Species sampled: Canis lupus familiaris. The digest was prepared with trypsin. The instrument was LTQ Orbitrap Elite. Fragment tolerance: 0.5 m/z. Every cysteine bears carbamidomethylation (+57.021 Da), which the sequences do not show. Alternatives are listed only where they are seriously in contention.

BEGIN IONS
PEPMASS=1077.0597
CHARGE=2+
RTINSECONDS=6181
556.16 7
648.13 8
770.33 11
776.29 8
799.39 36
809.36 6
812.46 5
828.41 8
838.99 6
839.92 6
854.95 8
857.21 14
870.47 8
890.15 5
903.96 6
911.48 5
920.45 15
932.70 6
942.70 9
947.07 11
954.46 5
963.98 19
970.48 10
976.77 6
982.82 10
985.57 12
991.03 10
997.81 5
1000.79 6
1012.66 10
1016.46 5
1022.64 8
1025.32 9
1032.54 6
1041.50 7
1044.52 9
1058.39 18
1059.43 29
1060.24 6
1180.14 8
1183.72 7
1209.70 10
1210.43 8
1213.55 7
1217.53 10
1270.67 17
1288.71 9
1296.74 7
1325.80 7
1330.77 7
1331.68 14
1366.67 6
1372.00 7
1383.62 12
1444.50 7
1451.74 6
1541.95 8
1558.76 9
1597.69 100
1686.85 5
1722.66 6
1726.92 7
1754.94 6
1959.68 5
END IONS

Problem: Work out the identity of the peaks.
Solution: 770.33 = y6, 857.21 = y7 +S, 970.48 = y8 +L, 1213.55 = y10 +KD, 1270.67 = y11 +G, 1597.69 = y14 +PET, 799.39 = y14 2+, 1726.92 = y15 +E, 920.45 = y16 2+ +L, 556.16 = b5, 1183.72 = b11, 1296.74 = b12 +L, 1383.62 = b13 +S, 854.95 = y15-H2O 2+, 911.48 = y16-H2O 2+, 1366.67 = b13-NH3, 1754.94 = b16-H2O

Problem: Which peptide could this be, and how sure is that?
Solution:
* ISILEPETGKDLSPYEAYK (99%)

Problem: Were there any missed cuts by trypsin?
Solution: 1; cleavage was missed after K10.

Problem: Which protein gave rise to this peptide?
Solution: Envoplakin (EVPL, A0A8P0SAJ2), residues 1726 to 1744.

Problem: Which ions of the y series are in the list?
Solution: y6, y7, y8, y10, y11, y14, y15 and y16.

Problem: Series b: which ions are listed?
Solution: b5, b11, b12 and b13.